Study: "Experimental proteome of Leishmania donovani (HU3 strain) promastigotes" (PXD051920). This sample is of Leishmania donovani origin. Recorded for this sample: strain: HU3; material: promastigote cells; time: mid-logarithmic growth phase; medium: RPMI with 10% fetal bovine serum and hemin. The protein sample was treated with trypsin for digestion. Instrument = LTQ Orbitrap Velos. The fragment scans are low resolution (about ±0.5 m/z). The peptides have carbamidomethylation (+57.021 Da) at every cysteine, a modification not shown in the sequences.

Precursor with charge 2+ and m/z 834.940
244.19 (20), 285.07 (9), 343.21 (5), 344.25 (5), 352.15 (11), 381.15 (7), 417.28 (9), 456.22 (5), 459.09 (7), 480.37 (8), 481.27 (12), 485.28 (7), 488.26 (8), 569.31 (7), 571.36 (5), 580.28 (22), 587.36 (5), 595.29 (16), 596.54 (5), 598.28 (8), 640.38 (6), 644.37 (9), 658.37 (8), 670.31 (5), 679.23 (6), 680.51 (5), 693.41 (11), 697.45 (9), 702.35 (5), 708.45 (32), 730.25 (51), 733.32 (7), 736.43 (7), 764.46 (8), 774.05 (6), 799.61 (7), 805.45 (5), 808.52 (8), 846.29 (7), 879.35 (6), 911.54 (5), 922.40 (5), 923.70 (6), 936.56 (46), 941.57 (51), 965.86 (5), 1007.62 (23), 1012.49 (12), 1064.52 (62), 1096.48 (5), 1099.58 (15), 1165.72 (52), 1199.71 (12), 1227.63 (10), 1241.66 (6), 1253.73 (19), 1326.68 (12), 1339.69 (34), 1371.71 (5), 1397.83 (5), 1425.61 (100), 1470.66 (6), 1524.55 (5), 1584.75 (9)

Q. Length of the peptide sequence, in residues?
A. Peptide length = 16 residues.

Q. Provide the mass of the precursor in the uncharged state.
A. Using (m/z − 1.00728) × 2, the mass is 1667.865 Da.

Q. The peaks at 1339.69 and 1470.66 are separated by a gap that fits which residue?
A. The distance between the peaks is 130.97, which fits the residue mass of methionine (M), 131.04.

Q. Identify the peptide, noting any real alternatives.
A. VVMSSTGALDLDHVPK 99%

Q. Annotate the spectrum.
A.
244.19 y2
343.21 y3
417.28 b4
480.37 y4
587.36 b6-H2O
595.29 y5
644.37 b7-H2O
670.31 y13^2+
708.45 y6
733.32 b8
805.45 y7-H2O
936.56 y8
1007.62 y9
1064.52 y10
1165.72 y11
1326.68 b13
1339.69 y13
1397.83 a14
1425.61 b14
1470.66 y14